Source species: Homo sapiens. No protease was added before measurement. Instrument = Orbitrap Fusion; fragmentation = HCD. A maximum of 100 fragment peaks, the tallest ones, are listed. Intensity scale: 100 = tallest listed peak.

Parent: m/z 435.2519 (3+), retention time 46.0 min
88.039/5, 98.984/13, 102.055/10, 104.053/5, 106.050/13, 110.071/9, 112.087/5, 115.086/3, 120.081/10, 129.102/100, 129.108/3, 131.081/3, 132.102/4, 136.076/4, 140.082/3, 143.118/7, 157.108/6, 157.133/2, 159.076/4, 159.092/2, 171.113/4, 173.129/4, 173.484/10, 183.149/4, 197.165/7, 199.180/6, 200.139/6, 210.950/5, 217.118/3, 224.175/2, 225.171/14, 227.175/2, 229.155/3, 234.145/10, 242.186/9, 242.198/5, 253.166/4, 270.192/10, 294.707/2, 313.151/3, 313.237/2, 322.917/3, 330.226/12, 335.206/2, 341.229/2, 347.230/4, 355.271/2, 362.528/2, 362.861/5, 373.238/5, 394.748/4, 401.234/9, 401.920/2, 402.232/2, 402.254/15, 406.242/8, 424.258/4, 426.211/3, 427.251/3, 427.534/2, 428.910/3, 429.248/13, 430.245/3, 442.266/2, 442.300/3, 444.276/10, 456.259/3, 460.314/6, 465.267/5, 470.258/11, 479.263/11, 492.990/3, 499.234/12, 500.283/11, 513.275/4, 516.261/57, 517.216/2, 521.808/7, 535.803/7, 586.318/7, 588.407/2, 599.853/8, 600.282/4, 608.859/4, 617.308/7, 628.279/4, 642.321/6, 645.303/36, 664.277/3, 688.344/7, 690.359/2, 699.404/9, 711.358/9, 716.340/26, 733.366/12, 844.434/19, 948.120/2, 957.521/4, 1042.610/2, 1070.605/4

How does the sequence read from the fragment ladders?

The neutral mass is 1302.734 Da for the 3+ precursor at m/z 435.2519.

y series read C-terminus first; origin at water plus a proton (19.018):
y1 106.050: +87.032 = S
y2 234.145: +128.095 = K
y3 347.230: +113.085 = L/I
y4 460.314: +113.084 = L/I
y5 588.407: +128.093 = K
Remainder from the last y ion to MH+: 715.33 = residues left unassigned

b ladder from the N-terminus, baseline proton = 1.007:
b2 270.192: +269.185 = a gap consistent with L/I + R
b3 401.234: +131.042 = M
b4 516.261: +115.027 = D
b5 645.303: +129.042 = E
b6 716.340: +71.037 = A
b7 844.434: +128.094 = K
b8 957.521: +113.087 = L/I
b9 1070.605: +113.084 = L/I
From the final b ion to the whole peptide (MH+ minus water): 215.13 = a gap consistent with K + S

Reading, N- to C-terminus: <gap 269.185>MDEAKLLKS (unresolved stretches are given as masses). L stands for leucine or isoleucine, which have the same mass.

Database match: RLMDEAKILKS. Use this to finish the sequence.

RL weighs 269.185, for the gap of 269.185.
Its calculated mass is 1302.733 Da, and the precursor gives 1302.734.

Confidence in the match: 99%
Fragment annotation: 106.05 = y1 | 234.15 = y2 | 347.23 = y3 | 460.31 = y4 | 588.41 = y5 | 294.71 = y5++ | 330.23 = y6++ | 394.75 = y7++ | 270.19 = b2 | 401.23 = b3 | 516.26 = b4 | 645.30 = b5 | 716.34 = b6 | 844.43 = b7 | 957.52 = b8 | 479.26 = b8++ | 1070.61 = b9 | 535.80 = b9++ | 599.85 = b10++ | 88.04 = y1-H2O | 217.12 = y2-NH3 | 442.30 = y4-H2O | 253.17 = b2-NH3 | 499.23 = b4-NH3 | 628.28 = b5-NH3 | 470.26 = b8-H2O++ | 242.20 = a2 | 373.24 = a3 | 617.31 = a5 | 688.34 = a6 | 1042.61 = a9 | 429.25 = p-H2O+++ | 199.18 = int(IL-CO) | 200.14 = int(AK) | 227.18 = int(IL) | 242.19 = int(KI) | 355.27 = int(KIL) | 442.27 = int(EAKI) | 102.06 = Imm-E | 104.05 = Imm-M | 112.09 = Imm-R-NH3